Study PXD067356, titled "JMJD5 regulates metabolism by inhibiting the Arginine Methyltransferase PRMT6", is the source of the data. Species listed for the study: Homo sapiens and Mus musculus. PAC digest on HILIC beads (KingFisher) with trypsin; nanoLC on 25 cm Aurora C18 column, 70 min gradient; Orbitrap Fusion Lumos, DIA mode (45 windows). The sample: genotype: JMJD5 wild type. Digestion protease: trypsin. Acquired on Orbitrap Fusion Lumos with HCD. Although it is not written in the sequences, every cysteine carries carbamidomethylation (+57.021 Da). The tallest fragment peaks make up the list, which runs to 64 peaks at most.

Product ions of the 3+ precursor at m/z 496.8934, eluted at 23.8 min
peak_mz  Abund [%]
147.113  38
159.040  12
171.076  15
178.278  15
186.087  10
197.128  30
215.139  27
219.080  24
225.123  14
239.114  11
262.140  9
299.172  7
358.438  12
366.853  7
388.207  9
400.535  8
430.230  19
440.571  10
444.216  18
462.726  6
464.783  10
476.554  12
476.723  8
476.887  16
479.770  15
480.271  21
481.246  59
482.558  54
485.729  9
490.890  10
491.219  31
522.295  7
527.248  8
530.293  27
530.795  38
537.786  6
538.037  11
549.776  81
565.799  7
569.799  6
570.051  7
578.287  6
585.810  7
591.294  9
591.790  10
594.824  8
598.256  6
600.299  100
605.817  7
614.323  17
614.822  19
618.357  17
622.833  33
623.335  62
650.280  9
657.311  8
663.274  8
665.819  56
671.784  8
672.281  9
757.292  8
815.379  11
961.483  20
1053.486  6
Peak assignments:
147.113 → y1
159.040 → b1
366.853 → y8^3
388.207 → y6^2
400.535 → y9^3
444.216 → y10^3
481.246 → y7^2
490.890 → p-H2O^3
491.219 → p-NH3^3
549.776 → y8^2
591.294 → y9-H2O^2
591.790 → y9-NH3^2
598.256 → b9-H2O^2
600.299 → y9^2
657.311 → y10-NH3^2
663.274 → b10-NH3^2
665.819 → y10^2
671.784 → b10^2
672.281 → b10^2+i
961.483 → y7
Rank 1: [+43.0058]-DMTHWRQNTEK
Confidence: moderate, 80%
Next best: something unlisted (very low, 20%)